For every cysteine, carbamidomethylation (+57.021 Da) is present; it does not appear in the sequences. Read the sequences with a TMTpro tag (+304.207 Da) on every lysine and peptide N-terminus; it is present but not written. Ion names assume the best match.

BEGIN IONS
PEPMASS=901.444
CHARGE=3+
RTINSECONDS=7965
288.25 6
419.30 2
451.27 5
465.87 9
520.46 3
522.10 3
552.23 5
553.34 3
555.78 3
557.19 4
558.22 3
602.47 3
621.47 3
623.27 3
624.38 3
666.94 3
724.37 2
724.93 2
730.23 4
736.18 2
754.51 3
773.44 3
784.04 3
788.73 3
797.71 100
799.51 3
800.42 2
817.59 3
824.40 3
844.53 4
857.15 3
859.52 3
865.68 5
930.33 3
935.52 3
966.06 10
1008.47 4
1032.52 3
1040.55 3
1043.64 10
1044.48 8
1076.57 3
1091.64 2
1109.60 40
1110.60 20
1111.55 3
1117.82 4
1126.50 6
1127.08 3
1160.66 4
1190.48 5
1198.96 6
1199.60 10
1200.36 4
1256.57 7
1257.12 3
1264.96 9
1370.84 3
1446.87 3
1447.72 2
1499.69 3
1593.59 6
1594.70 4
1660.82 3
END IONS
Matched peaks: 288.25 is y2, 419.30 is b1, 451.27 is y3, 465.87 is b6++, 520.46 is b2, 552.23 is y4, 623.27 is y5, 754.51 is y6, 797.71 is b11++, 859.52 is b5, 966.06 is b14-H2O++, 1040.55 is b15++, 1043.64 is b7 or y17++, 1109.60 is y9, 1110.60 is y9 13C, 1126.50 is b17++, 1256.57 is y10, 1264.96 is b19++, 1446.87 is b10, 1447.72 is b10 13C, 1499.69 is y12
Potential peptides:
#1 NTPIEALCENFPEEMATYLR (prob. 0.99)
Formula: C112[13C]7H185N27[15N]2O38S2 | Calculated monoisotopic mass: 2701.3052 Da | Matched intensity: 62% | Cleavages seen: 13 of 19 | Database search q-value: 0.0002 | Source protein: Casein kinase I isoform gamma-1 (Csnk1g1, Q8BTH8) | Position in protein: 272-291 | Protein's organism: Mus musculus

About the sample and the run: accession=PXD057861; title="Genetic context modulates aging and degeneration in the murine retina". Sample source (organism): Mus musculus. Experimental condition: material: retina; mixed conditions: nine mouse strains at 4, 12 and 18 months, both sexes, plus pooled carrier channel. Digest: trypsin. Fragmentation by CID; spectra measured on Orbitrap Eclipse. Expect fragment mass errors of up to 0.5 m/z.